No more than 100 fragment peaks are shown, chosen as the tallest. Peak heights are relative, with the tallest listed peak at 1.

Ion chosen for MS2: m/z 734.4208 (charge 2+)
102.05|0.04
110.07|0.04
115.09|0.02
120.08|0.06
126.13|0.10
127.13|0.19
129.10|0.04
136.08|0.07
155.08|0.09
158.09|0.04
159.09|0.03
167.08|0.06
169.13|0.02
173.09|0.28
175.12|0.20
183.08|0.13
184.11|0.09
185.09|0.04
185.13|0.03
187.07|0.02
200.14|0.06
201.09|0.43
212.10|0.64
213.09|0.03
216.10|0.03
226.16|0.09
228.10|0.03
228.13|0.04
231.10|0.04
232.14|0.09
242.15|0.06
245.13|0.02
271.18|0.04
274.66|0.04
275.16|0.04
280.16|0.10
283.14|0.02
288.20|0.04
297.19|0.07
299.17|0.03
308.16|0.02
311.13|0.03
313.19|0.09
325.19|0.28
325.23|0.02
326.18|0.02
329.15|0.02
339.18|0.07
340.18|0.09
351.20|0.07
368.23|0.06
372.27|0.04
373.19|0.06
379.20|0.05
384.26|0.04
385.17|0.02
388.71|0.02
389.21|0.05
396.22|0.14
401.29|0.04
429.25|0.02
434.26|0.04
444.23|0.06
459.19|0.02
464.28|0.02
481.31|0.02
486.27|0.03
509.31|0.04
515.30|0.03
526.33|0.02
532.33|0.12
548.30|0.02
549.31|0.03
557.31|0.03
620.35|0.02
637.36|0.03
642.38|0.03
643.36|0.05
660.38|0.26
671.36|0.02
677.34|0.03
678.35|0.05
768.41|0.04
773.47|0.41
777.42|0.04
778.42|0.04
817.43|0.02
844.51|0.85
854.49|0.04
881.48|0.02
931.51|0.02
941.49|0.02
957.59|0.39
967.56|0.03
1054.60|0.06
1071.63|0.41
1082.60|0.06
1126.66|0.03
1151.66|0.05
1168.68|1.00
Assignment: EAVPNIALQMLLR
Confidence: high
Alternatives: none found
Modified residues: none; Error: -0.6 ppm; Explained intensity: 71%; Cleavages seen: 11 of 12; Organism: Actinosynnema pretiosum; Measured neutral mass: 1466.827 Da; Order taken from the database: E1-A2
Marked peaks: {"y10": 1168.68, "y7": 844.51, "internal-PN": 212.10, "b2": 201.09, "y9": 1071.63, "y6": 773.47, "y8": 957.59, "internal-PNI": 325.19, "a2": 173.09, "y5": 660.38, "y1": 175.12, "internal-PNIA": 396.22, "b2-H2O": 183.08, "y4": 532.33, "internal-ALQ": 313.19, "internal-PN-CO": 184.11, "internal-LQM": 373.19, "internal-NI-CO": 200.14, "internal-LQ": 242.15, "y9-NH3": 1054.60, "internal-ALQM": 444.23, "y5-NH3": 643.36, "y10-NH3": 1151.66, "b4-H2O": 379.20, "internal-NI": 228.13, "y3": 401.29, "y2": 288.20, "y2-NH3": 271.18, "internal-PNIAL": 509.31, "y3-NH3": 384.26, "y1-NH3": 158.09, "a1": 102.05, "internal-IA": 185.13, "internal-PNIALQ": 637.36, "y4-NH3": 515.30, "internal-NIA": 299.17, "internal-ML": 245.13}

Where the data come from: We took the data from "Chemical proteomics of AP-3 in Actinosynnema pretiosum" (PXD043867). This sample is of Actinosynnema pretiosum origin. Sample details: strain: ATCC 31280; material: mycelium cell lysate; genotype: wild type; extract: photoaffinity probe pull-down, streptavidin enrichment; tmt mix: dead-YNE control probe (126) and QG-YNE AP-3 probe (127). For digestion, trypsin was used. Mass spectrometer: Orbitrap Fusion Lumos. Fragmentation method: HCD.